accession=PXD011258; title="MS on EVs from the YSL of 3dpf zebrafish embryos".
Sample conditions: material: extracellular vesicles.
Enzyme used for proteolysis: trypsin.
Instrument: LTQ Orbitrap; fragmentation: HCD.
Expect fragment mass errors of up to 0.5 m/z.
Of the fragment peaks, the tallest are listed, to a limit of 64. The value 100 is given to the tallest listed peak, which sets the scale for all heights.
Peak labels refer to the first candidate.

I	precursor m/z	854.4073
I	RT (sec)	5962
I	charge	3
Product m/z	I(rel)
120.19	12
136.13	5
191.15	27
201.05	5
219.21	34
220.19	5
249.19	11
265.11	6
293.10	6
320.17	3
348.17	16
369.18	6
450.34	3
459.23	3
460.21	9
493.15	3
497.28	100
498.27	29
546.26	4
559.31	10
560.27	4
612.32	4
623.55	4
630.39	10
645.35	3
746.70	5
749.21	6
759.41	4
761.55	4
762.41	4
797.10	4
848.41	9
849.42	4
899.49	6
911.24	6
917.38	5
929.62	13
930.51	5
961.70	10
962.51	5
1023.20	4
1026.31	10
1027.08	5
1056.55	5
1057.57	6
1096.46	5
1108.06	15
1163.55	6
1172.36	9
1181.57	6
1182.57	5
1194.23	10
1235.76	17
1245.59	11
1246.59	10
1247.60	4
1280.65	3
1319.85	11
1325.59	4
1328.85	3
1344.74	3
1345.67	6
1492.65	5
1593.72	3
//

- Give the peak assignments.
  120.19 (imm F), 136.13 (imm Y), 191.15 (a2), 219.21 (b2), 249.19 (y4(2+)), 320.17 (a3), 348.17 (b3), 493.15 (b4-18), 497.28 (y4), 498.27 (y4 M+1), 612.32 (y5), 623.55 (y11(2+)), 797.10 (y14(2+)), 848.41 (prec-18(3+)), 911.24 (y16(2+)), 929.62 (y8), 930.51 (y8 M+1), 961.70 (y17(2+)), 1026.31 (y18(2+)), 1172.36 (y20(2+)), 1245.59 (y11), 1246.59 (y11 M+1), 1344.74 (y12)

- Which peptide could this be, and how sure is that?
  1. FAEYETDLTFVGC(+57.02)VGM(+15.99)LDPPRK (confidence 0.99)

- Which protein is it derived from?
  Calcium-transporting ATPase (atp2a1, Q642Z0), residues 584 to 605.

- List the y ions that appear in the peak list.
  y4, y5, y8, y11, y12, y14, y16, y17, y18 and y20.

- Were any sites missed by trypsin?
  n = 1; after R21.

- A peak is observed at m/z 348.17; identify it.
  The ion observed at m/z 348.17 is b3. It represents the first 3 residues (FAE), charge 1+.